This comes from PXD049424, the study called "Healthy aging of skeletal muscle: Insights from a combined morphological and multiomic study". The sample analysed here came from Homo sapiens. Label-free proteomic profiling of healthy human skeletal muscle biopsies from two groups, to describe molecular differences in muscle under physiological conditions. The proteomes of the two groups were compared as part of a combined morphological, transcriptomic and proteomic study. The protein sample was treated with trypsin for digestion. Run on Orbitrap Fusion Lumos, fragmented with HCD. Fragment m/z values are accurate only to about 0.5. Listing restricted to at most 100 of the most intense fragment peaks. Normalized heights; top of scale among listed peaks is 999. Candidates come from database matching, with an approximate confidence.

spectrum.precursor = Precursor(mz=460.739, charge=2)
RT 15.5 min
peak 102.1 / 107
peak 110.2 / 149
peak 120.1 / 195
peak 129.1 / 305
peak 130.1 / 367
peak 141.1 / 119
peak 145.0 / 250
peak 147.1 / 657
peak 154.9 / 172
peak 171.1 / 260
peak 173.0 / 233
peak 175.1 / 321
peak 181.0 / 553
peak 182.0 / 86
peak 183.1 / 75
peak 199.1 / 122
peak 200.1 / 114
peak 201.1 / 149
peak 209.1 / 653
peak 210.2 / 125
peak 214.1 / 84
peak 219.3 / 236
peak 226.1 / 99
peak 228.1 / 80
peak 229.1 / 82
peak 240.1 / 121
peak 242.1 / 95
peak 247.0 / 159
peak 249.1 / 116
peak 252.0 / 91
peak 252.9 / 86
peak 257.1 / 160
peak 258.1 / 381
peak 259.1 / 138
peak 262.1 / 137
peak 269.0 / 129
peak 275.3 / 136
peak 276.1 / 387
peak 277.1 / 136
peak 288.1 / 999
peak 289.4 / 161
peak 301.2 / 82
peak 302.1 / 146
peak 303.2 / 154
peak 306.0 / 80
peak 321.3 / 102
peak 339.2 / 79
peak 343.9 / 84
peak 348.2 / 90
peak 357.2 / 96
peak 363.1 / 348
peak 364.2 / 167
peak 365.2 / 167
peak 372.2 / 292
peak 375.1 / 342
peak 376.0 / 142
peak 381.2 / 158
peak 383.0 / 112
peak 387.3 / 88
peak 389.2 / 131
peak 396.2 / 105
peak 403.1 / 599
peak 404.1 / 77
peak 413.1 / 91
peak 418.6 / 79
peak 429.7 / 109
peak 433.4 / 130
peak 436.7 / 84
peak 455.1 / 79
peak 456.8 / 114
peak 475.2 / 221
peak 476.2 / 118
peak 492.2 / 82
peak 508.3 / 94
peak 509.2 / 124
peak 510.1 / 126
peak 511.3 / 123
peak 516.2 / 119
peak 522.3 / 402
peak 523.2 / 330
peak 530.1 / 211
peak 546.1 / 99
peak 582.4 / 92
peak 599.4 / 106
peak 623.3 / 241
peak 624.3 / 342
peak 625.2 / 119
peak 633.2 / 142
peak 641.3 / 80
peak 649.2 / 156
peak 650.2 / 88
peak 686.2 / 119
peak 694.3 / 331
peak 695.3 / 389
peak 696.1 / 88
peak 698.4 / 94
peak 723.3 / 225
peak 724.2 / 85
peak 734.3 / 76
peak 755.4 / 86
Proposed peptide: EPATFVEK
Est. probability: 0.99
PTMs: none | Elemental formula: C42H65N9O14 | Calculated mass: 919.4651 Da | Explained intensity: 22% | Bond coverage: 6 of 7 | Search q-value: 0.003 | Protein: Titin (TTN, Q8WZ42) | Location: 5224-5231 | Species: Homo sapiens | Measured neutral mass: 919.463 Da
Fragment ions: 147.1: y1, 209.1: b2-H2O, 522.3: y4, 276.1: y2, 375.1: y3, 694.3: y6, 129.1: y1-H2O, 623.3: y5, 120.1: immonium F, 199.1: a2, 102.1: a1, 546.1: b5, 357.2: y3-H2O